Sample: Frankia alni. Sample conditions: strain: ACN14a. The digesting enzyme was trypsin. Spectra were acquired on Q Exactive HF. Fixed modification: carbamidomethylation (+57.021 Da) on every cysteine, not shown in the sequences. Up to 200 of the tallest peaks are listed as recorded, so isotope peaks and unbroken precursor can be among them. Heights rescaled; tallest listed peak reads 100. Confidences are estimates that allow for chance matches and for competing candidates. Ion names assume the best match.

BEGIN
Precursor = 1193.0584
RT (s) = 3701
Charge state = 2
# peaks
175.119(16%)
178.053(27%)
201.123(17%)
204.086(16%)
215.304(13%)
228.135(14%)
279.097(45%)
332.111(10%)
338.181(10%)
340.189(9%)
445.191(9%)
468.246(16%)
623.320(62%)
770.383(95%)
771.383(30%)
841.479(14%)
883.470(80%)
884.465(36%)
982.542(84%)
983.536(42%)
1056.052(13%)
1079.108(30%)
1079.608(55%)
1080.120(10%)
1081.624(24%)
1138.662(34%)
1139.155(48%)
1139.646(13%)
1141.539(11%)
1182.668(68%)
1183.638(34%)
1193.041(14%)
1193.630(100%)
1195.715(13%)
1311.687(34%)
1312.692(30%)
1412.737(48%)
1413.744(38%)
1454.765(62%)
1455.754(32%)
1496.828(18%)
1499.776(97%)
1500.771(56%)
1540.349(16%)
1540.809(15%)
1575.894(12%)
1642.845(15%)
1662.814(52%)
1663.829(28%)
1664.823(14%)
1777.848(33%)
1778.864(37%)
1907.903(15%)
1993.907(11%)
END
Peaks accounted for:
m/z 175.12: y1
m/z 338.18: y2
m/z 623.32: y5
m/z 770.38: y6
m/z 883.47: y7
m/z 982.54: y8
m/z 1081.62: y9
m/z 1182.67: y10
m/z 1311.69: y11
m/z 1412.74: y12
m/z 1499.78: y13
m/z 1662.81: y14
m/z 1777.85: y15
m/z 1993.91: y17
m/z 279.10: b2
m/z 201.12: internal-LS
m/z 332.11: internal-SED
m/z 445.19: internal-DLSE
m/z 771.38: y6 M+1
m/z 1312.69: y11 M+1
m/z 1413.74: y12 M+1
m/z 1500.77: y13 M+1
m/z 1663.83: y14 M+1
m/z 1664.82: y14 M+2
m/z 1778.86: y15 M+1
Interpretation: YDLSEDYSTETVVIFGEVYR (99%)
Modifications: none | Share of listed intensity explained: 58% | Backbone bonds with an ion: 15 of 19 | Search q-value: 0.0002 | Protein: Tellurium resistance protein (FRAAL0606, Q0RT23)